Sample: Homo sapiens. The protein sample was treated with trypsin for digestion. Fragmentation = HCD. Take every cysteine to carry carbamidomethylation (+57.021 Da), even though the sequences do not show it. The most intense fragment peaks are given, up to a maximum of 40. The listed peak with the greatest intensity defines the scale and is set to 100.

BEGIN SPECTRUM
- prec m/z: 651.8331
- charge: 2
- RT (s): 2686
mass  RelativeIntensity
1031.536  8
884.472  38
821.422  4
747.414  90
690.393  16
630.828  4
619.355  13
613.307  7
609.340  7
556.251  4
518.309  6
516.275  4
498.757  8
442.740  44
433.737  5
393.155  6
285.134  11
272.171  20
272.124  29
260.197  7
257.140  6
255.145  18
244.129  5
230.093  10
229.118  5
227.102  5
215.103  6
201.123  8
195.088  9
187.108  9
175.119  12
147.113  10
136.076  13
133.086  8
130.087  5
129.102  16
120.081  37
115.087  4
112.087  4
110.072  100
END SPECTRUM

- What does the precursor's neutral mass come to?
  Neutral mass: 1301.652 Da; formula: (m/z − 1.00728) × 2.

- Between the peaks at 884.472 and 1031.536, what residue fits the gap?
  Spacing 147.064 -> phenylalanine (F), residue mass 147.068.

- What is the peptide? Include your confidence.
  [+43.0058]-DLFHGATFVPR - 99%

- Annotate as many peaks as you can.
  110.072 [imm H], 112.087 [imm R-NH3], 120.081 [imm F], 175.119 [y1], 195.088 [internal HG], 244.129 [a2], 255.145 [y2-NH3], 257.140 [internal FH-CO], 272.124 [b2], 272.171 [y2], 285.134 [internal FH], 433.737 [y8-H2O++], 442.740 [y8++], 516.275 [y9++], 518.309 [y4], 556.251 [b4], 619.355 [y5], 690.393 [y6], 747.414 [y7], 884.472 [y8], 1031.536 [y9]

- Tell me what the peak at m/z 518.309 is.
  The signal at m/z 518.309 corresponds to y4, namely the last 4 residues (FVPR), charge 1+.

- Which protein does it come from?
  Large ribosomal subunit protein mL38 (MRPL38, Q96DV4), residues 160 to 170.

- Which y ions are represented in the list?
  y1, y2, y4, y5, y6, y7, y8 and y9.